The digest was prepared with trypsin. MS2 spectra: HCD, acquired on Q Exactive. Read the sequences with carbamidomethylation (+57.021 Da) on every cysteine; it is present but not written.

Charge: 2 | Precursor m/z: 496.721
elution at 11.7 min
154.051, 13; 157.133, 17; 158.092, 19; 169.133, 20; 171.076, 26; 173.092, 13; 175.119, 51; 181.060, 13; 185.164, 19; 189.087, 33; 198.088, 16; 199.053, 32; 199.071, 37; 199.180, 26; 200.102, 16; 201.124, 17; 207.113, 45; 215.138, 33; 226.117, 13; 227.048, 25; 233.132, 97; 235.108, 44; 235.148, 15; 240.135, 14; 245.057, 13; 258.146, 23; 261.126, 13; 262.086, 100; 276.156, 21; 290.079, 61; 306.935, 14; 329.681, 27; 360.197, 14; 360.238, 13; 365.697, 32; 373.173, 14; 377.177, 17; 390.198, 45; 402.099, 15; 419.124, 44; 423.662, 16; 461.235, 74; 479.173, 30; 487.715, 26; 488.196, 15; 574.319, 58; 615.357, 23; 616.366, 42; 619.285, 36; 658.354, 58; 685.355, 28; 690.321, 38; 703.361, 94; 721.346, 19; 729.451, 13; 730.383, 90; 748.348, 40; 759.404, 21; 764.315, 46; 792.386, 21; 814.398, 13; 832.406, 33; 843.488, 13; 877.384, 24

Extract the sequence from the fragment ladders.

The precursor ion at m/z 496.721 carries charge 2+, so its neutral mass is 991.427 Da.

In the y series, reading runs from the C-terminus and begins at water plus a proton (19.018):
y2 276.156: +257.138 = a gap that fits E + K, or R + T (order open)
y3 390.198: +114.042 = N
y4 461.235: +71.037 = A
y5 574.319: +113.084 = L/I
y6 703.361: +129.042 = E
y7 832.406: +129.045 = E
End of the y ladder to MH+: 160.03 = C(+57.02)

b ions in order from the N-terminus, measured from a proton (1.007):
b2 290.079: +289.072 = a gap that fits C(+57.02) + E (order open)
b3 419.124: +129.045 = E

What the steps support is CEELAN{257.138}; they leave the rest open. L is written for L/I.

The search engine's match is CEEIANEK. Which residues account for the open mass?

- EK: calculated 257.138, observed 257.138
Total: 991.428 Da calculated, 991.427 Da from the precursor.

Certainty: 0.99
Marked peaks: y2 276.156, y3 390.198, y4 461.235, y5 574.319, y6 703.361, y7 832.406, b2 290.079, b3 419.124, y2-H2O 258.146, y3-NH3 373.173, y6-H2O 685.355, y7-H2O 814.398, a2 262.086, parent-H2O(2+) 487.715